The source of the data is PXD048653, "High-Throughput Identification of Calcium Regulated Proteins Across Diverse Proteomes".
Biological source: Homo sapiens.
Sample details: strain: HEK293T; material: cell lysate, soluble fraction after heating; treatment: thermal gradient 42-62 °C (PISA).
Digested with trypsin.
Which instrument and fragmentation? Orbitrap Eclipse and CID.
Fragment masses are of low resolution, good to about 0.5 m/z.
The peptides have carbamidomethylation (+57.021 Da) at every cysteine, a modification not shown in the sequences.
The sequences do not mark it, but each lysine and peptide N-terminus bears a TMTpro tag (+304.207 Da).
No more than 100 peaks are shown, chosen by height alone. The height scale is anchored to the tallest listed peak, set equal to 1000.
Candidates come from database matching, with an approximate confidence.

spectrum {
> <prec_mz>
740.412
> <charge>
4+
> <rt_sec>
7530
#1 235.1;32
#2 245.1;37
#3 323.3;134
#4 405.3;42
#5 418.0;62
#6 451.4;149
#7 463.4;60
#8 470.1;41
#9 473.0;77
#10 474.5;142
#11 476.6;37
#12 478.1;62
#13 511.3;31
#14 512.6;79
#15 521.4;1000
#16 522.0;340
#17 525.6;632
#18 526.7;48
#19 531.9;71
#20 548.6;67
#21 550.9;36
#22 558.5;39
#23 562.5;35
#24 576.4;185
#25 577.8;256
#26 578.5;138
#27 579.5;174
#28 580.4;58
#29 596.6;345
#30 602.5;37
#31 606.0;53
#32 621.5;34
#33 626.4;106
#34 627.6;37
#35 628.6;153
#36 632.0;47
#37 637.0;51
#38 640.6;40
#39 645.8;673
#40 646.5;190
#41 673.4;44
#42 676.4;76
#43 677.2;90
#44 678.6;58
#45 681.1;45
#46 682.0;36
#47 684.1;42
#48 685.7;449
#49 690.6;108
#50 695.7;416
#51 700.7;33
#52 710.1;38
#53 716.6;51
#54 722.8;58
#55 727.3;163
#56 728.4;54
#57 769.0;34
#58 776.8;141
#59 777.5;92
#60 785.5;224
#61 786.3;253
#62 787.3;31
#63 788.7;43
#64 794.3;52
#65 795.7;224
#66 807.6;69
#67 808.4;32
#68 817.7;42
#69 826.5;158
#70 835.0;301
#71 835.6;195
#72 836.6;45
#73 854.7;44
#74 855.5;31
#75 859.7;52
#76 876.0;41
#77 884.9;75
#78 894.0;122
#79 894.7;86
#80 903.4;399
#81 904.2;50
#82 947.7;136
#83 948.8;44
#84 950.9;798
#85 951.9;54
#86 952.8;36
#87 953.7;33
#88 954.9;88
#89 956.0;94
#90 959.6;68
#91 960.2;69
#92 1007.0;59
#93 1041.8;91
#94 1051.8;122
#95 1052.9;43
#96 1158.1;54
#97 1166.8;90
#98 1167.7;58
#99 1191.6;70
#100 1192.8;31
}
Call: IEESAIDEVVVTNTIPHEVQK
Confidence in the match: 99%
Chemical formula: C118[13C]14H218N28[15N]4O43 | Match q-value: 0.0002 | Source protein: Phosphoribosyl pyrophosphate synthase-associated protein 2 (PRPSAP2, O60256) | Residues whose order the peaks leave open: I1-E3, S4-I6, D7-E8, V11-T12, P16-H17
Fragment assignments: y1 451.4 | b6++ 474.5 | y6++ 521.4 | y7++ 577.8 | y2 579.5 | y2 13C 580.4 | b8++ 596.6 | y8++ 628.6 | b9++ 645.8 | b3 676.4 | y3 678.6 | y9++ 685.7 | b10++ 695.7 | y11++ 785.5 | b12++ 795.7 | y4 807.6 | y4 13C 808.4 | y12++ 835.0 | b14-H2O++ 894.0 | b14++ 903.4 | b6 947.7 | b6 13C 948.8 | y6 1041.8 | b8 1191.6 | b8 13C 1192.8